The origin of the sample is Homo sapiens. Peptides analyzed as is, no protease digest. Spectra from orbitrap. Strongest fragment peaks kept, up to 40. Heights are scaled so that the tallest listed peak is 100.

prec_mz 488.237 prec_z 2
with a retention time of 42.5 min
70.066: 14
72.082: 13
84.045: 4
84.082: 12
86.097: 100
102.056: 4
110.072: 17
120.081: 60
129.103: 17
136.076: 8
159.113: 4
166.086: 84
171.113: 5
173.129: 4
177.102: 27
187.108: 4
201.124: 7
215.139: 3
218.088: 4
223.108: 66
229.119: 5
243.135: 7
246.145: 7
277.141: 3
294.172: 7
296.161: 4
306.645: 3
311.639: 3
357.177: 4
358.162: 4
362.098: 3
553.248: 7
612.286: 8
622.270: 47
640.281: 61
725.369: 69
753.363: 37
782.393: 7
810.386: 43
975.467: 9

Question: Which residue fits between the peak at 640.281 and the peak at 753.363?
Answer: They sit 113.082 apart, and that matches leucine or isoleucine (L/I) (residue mass 113.084).

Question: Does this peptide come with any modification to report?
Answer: No modifications to list.

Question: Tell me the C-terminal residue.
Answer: Phenylalanine, written F.

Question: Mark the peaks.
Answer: 86.097 = L/I immonium | 110.072 = H immonium | 120.081 = F immonium | 166.086 = y1 | 171.113 = int LG | 173.129 = int SL-CO | 201.124 = int SL | 223.108 = y2 | 277.141 = b2-NH3 | 294.172 = b2 | 311.639 = b6-H2O++ | 553.248 = b5 | 612.286 = a6 | 622.270 = b6-H2O | 640.281 = b6 | 725.369 = a7 | 753.363 = b7 | 782.393 = a8 | 810.386 = b8 | 975.467 = parent

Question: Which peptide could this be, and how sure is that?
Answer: HRDSGSLGF
Certainty: 0.99